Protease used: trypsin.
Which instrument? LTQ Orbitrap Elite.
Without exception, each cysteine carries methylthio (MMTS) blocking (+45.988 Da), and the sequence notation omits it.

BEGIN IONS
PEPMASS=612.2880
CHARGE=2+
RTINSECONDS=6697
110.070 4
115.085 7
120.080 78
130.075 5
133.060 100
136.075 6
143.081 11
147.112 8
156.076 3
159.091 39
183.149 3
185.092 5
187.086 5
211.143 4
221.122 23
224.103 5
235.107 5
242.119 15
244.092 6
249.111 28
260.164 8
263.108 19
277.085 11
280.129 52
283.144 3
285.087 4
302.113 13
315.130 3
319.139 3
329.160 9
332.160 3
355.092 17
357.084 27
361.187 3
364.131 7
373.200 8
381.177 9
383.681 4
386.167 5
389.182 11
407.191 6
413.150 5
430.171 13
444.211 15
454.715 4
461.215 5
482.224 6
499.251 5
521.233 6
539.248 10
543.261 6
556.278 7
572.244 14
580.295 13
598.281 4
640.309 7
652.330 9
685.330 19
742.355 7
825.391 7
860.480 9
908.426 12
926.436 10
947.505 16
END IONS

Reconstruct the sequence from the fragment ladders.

The precursor, m/z 612.2880 with charge state 2+, has neutral mass 1222.561 Da.

With water plus a proton (19.018) as the starting point, the y ladder from the C-terminus reads:
y1 133.060: +114.042 = N
y2 280.129: +147.069 = F
y3 381.177: +101.048 = T
y4 482.224: +101.047 = T
y5 539.248: +57.024 = G
y6 652.330: +113.082 = L/I
Whole peptide (MH+) minus the last y ion: 571.24 = a gap, not read here

b series read N-terminus first; origin at a proton (1.007):
b2 143.081: +142.074 = tentatively A + A
b3 329.160: +186.079 = W
b5 572.244: +243.084 = maybe D + Q, or E + N, or G + W; order not shown
b6 685.330: +113.086 = L/I
b7 742.355: +57.025 = G

The steps fix [142.074]W[243.084]LGTTFN, where a mass stands for residues that they leave open. I and L are not distinguished.

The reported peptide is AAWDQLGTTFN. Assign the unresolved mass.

AA weighs 142.074, for the gap of 142.074.
DQ weighs 243.086, for the gap of 243.084.
Peptide mass: 1222.562 Da (calculated).

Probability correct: 99%
Matched peaks: 133.060 [y1] | 280.129 [y2] | 381.177 [y3] | 482.224 [y4] | 539.248 [y5] | 652.330 [y6] | 143.081 [b2] | 329.160 [b3] | 572.244 [b5] | 685.330 [b6] | 742.355 [b7] | 263.108 [y2-NH3] | 521.233 [y5-H2O] | 825.391 [b8-H2O] | 926.436 [b9-H2O] | 115.085 [a2] | 244.092 [int. DQ] | 302.113 [int. WD] | 407.191 [int. GTTF] | 430.171 [int. WDQ] | 120.080 [imm F] | 159.091 [imm W]